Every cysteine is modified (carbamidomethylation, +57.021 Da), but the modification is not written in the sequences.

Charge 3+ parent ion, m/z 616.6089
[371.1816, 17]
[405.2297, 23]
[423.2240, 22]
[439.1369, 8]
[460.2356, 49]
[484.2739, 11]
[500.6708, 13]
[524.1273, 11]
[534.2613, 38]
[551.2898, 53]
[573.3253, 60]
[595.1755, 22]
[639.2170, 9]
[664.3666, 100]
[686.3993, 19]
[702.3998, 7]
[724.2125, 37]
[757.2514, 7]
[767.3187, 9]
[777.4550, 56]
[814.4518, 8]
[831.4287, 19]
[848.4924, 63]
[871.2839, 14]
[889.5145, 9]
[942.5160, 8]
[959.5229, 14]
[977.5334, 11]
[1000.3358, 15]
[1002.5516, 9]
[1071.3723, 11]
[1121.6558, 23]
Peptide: NLNEAEFEALLQEFK, carrying an iron(III) ion in place of three protons (+52.911 Da) at an undetermined site
Confidence: good, 90%
Alternatives: none found
Taxon: Arabidopsis thaliana
Observed mass: 1846.805 Da
Interpreted peaks:
- y3, 423.2240
- y4, 551.2898
- y5, 664.3666
- y6, 777.4550
- y7, 848.4924
- y8, 977.5334
- b4, 524.1273
- b5, 595.1755
- b6, 724.2125
- b7, 871.2839
- b8, 1000.3358
- b9, 1071.3723
- y4-17, 534.2613
- y8-18, 959.5229

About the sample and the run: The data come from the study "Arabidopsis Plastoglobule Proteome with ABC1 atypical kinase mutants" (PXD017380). Taxon: Arabidopsis thaliana. Sample details: strain: Col-0; time: 2.5 weeks growth; medium: soil, 16 hour photoperiod. Protein digestion was performed with trypsin. Source instrument: Q Exactive.